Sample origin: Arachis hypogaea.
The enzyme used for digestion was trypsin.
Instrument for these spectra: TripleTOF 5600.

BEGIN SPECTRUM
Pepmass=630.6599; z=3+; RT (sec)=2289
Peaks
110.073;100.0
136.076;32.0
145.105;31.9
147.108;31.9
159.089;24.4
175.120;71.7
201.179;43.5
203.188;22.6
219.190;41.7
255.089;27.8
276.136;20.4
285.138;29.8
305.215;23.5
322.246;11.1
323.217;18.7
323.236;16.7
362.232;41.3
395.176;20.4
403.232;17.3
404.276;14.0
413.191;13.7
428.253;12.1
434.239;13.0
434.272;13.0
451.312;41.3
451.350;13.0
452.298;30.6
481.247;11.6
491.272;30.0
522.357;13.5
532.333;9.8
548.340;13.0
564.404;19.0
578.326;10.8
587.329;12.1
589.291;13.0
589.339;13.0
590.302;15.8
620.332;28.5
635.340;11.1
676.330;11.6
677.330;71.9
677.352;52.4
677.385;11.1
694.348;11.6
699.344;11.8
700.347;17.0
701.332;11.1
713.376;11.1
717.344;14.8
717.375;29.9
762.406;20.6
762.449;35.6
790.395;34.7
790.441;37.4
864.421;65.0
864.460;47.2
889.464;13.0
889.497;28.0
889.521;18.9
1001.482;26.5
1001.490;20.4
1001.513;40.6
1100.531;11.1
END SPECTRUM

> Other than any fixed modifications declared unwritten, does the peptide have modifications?
Yep: an iTRAQ 8-plex tag on the N-terminus.

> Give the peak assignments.
y1 = 175.120; y3 = 403.232; y5 = 717.375; y6 = 864.421; y7 = 1001.490; y11(2+) = 700.347; b1 = 362.232; b2 = 491.272; b4 = 677.330; b6 = 889.497; y5-H2O = 699.344; internal-HFQ = 413.191; immonium H = 110.073; immonium W = 159.089

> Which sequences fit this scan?
[iTRAQ8plex]-GEEGLVHFQWLDR (confidence 99%)

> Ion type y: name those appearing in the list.
y1, y3, y5, y6, y7 and y11.

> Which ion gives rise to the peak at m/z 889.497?
Identity of m/z 889.497: b6 - the first 6 residues (GEEGLV), charge 1+.

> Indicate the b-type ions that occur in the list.
b1, b2, b4 and b6.